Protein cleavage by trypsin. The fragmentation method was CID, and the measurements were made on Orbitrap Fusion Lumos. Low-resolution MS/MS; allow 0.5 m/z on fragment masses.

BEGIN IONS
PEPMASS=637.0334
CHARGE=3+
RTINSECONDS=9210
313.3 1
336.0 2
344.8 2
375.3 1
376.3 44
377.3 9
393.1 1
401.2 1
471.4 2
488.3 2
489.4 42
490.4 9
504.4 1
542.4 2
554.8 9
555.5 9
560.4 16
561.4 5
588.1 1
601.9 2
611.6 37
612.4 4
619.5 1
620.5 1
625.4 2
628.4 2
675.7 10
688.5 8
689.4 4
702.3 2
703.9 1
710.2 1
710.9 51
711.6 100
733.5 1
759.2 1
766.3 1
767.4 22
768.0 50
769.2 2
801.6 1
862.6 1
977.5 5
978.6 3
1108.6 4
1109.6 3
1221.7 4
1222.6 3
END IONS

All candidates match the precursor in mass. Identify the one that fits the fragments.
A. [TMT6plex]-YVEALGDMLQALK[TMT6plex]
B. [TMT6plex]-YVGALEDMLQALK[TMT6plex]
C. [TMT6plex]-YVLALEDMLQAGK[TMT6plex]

B

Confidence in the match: 99%
Assignments: 376.3 (y(1) +K[TMT6plex]), 489.4 (y(2) +L), 560.4 (y(3) +A), 688.5 (y(4) +Q), 733.5 (b(5)), 977.5 (b(7) +ED), 1108.6 (b(8) +M), 554.8 (b(8)^2+), 1221.7 (b(9) +L), 611.6 (b(9)^2+), 675.7 (b(10)^2+ +Q), 710.9 (b(11)^2+ +A), 767.4 (b(12)^2+ +L), 471.4 (y(2)-18), 377.3 (y(1) iso1), 490.4 (y(2) iso1), 561.4 (y(3) iso1), 689.4 (y(4) iso1), 978.6 (b(7) iso1), 1109.6 (b(8) iso1), 1222.6 (b(9) iso1)